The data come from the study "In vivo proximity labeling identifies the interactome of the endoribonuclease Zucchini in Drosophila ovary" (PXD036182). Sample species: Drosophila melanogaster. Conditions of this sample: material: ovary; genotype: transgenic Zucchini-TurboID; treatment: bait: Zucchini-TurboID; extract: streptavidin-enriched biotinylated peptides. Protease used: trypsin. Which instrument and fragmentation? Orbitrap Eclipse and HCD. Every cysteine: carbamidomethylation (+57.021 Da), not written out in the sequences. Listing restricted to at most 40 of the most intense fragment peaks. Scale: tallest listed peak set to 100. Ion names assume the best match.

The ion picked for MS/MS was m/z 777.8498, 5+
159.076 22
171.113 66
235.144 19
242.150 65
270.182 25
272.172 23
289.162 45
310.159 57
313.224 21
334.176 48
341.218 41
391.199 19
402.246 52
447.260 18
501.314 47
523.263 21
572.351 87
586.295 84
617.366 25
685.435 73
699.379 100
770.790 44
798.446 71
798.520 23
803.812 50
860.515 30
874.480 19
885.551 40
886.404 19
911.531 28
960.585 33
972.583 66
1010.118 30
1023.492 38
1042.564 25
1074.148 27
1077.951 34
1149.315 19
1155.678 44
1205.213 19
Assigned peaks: 272.172: y2 +PR | 586.295: y5 +GQE | 699.379: y6 +L | 798.446: y7 +V | 911.531: y8 +L | 1042.564: y9 +M | 1077.951: y29^3+ | 1149.315: y31^3+ +VD | 171.113: b2 +AV | 242.150: b3 +A | 341.218: b4 +V | 447.260: y8-18^2+ | 313.224: a4 | 270.182: int VAV
Leading candidate: AVAVVVDPIQSVKGKVVIDAFRLINPNMLVLGQEPR - good, 90%
Molecular formula: C176H298N48O48S
Theoretical neutral mass: 3884.2074 Da
Explained intensity: 38%
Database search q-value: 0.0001
From protein: 26S proteasome non-ATPase regulatory subunit 14 (Rpn11, Q9V3H2)
Protein positions: 138-173
Order not fixed by the main ion series: A1-V2, V6-D7, P8-N27, G32-E34, P35-R36